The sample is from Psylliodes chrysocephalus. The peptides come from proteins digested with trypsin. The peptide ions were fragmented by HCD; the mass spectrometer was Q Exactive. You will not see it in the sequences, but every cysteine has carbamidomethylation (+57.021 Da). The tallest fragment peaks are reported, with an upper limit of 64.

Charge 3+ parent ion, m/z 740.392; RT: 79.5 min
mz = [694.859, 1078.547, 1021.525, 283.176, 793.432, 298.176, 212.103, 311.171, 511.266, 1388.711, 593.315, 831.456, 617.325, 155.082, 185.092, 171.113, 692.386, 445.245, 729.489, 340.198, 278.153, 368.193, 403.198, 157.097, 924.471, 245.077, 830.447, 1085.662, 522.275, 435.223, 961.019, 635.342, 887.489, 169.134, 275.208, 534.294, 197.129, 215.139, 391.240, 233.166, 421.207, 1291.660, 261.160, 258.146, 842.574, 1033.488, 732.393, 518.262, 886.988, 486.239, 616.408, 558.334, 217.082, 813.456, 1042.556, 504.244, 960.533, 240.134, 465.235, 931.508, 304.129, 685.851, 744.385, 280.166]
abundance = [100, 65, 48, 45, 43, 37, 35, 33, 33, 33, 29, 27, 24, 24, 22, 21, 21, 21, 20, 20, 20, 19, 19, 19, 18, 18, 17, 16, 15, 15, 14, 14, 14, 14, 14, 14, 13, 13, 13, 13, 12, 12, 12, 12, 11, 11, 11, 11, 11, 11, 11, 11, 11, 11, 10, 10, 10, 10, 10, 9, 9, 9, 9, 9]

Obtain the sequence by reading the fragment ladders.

The precursor, m/z 740.392 with charge state 3+, has neutral mass 2218.154 Da.

Start at 19.018 (water plus a proton) and follow the y series from the C-terminus:
y2 278.153: +259.135 = possibly K + M (order not shown)
y3 391.240: +113.087 = L/I
y4 522.275: +131.035 = M
y5 593.315: +71.040 = A
y6 692.386: +99.071 = V
y7 793.432: +101.046 = T
y8 924.471: +131.039 = M
y9 1021.525: +97.054 = P
y10 1078.547: +57.022 = G
y? 1291.660: +213.113 = possibly G + R, or N + V (order not shown)
y? 1388.711: +97.051 = P
From the final y ion to the full peptide (MH+): 830.45 = a gap of unknown composition

The b series goes from the N-terminus, and its starting value is a proton (1.007):
b2 171.113: +170.106 = possibly A + V, or G + L/I (order not shown)
b3 258.146: +87.033 = S
b4 421.207: +163.061 = Y
b5 534.294: +113.087 = L/I
b6 635.342: +101.048 = T
b7 732.393: +97.051 = P
b8 831.456: +99.063 = V
b? 1042.556: +211.100 = possibly N + P (order not shown)

Between the cleavages of b 1042.556 and y 1291.660, by the precursor mass: 114.05 = possibly N, or G + G
Between the cleavages of b 1042.556 and y 1078.547, by the precursor mass: 99.07 = V

The steps fix <170.106>SYLTPVP<114.05>VGPMTVAML<259.135>, where a mass stands for residues that they leave open. L stands for leucine or isoleucine, which have the same mass.

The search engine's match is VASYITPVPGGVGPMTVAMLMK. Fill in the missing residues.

170.106 = VA (calculated 170.106)
114.05 = GG (calculated 114.043)
259.135 = MK (calculated 259.135)
Peptide mass: 2218.156 Da (calculated).

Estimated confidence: 99%
Fragment annotation:
155.082 int. PG
157.097 int. GV
169.134 int. PV-CO
171.113 b2
197.129 int. PV
212.103 int. PGG
215.139 int. IT
240.134 b3-H2O
258.146 b3
278.153 y2
311.171 int. VPGG
368.193 int. PGGVG
391.240 y3
403.198 b4-H2O
421.207 b4
435.223 int. ASYI
465.235 int. SYIT
511.266 y9^2
522.275 y4
534.294 b5
593.315 y5
617.325 b6-H2O
635.342 b6
685.851 y14-H2O^2
692.386 y6
694.859 y14^2
732.393 b7
793.432 y7
813.456 b8-H2O
831.456 b8
924.471 y8
1021.525 y9
1042.556 b11
1078.547 y10
1291.660 y13
1388.711 y14
Further peaks fit a co-eluting peptide: SPIFLGSTDDVNEILDIIKK (3+, m/z 739.74): b2 185.092, y2 275.208, b3 298.176, b4 445.245, y6 729.489, y7 842.574, b10 1033.488, y9 1085.662